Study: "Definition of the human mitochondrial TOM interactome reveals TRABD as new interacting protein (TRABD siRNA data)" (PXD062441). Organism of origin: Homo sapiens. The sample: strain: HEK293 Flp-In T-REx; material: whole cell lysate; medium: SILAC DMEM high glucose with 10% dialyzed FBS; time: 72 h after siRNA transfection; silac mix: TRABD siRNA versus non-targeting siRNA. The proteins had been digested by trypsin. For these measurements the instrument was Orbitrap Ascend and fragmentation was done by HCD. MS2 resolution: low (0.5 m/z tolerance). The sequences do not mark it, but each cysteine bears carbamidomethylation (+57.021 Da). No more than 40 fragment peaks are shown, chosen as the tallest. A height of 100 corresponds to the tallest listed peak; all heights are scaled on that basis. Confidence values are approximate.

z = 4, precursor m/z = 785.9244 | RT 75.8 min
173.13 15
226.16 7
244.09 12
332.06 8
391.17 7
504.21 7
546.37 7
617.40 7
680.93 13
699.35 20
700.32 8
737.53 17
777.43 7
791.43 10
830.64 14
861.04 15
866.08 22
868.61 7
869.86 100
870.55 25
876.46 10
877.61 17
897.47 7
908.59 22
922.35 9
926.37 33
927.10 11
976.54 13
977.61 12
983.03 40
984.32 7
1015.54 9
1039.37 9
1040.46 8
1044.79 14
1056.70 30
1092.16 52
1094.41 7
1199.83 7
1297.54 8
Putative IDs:
1. YAVDDVQYVDEIASVLTSQK(+8.01)PSVLLTLR(+10.01) [90%]
Modified residues: a heavy SILAC label on K20 and a heavy SILAC label on R28
Formula: C128[13C]12H228N28[15N]6O46
Monoisotopic mass: 3139.6772 Da
Precursor mass error: -2.8 ppm
Cleavages seen: 8 of 27
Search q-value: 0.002
Organism: Homo sapiens
Measured neutral mass: 3139.668 Da
Order taken from the database: Y1-Q7, V9-E11, S14-V15, T17-K20, P21-R28
Assignments:
908.59	y8
680.93	y12++
737.53	y13++
830.64	y15++
866.08	y16++
1094.41	y20++
791.43	b7
1297.54	b11
546.37	b5-H2O
1044.79	y9 or y19++